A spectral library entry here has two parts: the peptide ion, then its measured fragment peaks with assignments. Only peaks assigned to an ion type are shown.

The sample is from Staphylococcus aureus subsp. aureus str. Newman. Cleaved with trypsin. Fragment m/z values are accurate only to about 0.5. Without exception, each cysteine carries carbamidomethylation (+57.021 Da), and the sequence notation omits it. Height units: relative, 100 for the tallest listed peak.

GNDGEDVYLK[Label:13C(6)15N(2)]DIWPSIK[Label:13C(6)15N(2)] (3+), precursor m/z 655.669
270.1 2 b3-NH3
452.3 8 y4
456.2 3 b5-NH3
502.0 8 y8^2
638.4 29 y5
639.8 21 y10^2
689.4 12 y11^2
746.9 43 y12^2
751.5 6 y6
811.4 18 y13^2
840.0 77 y14^2
866.6 6 y7
897.5 100 y15^2
Estimated probability: 99%